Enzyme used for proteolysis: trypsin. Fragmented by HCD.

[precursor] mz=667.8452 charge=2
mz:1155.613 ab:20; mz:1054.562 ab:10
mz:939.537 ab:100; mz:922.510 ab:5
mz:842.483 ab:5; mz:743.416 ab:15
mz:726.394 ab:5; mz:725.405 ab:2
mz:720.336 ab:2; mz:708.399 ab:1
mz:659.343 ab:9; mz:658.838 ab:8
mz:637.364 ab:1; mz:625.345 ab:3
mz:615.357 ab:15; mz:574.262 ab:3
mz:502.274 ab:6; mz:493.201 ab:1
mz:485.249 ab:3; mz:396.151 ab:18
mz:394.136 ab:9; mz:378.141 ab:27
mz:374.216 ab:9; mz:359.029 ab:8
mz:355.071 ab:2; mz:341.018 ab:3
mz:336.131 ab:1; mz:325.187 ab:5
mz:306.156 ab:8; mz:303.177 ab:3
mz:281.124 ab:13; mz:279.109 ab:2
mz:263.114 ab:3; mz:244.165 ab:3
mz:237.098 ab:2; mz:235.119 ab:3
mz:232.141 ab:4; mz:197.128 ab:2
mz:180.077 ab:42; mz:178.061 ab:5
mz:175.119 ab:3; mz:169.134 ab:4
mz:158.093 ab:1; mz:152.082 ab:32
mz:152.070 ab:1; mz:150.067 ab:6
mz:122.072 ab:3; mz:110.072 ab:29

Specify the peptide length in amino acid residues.
The peptide has 12 residues.

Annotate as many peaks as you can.
175.119 y1, 232.141 y2, 303.177 y3, 374.216 y4, 502.274 y5, 615.357 y6, 743.416 y7, 842.483 y8, 939.537 y9, 1054.562 y10, 1155.613 y11, 180.077 b1, 281.124 b2, 396.151 b3, 493.201 b4, 720.336 b6, 158.093 y1-NH3, 485.249 y5-NH3, 726.394 y7-NH3, 922.510 y9-NH3, 263.114 b2-H2O, 378.141 b3-H2O, 574.262 b5-H2O, 152.082 a1, 658.838 prec-H2O^2, 169.134 int. PV-CO, 197.128 int. PV, 325.187 int. PVQ, 637.364 int. PVQLQA, 110.072 imm(H), 659.343 prec-H2O^2 iso1

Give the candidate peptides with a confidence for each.
1. (ac)-HTDPVQLQAAGR, confident

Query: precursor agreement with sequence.
The theoretical m/z is 667.8442, which gives an error of +1.5 ppm.

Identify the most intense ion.
The peak at m/z 939.537 is the ion y9, which here means the last 9 residues (PVQLQAAGR), charge 1+.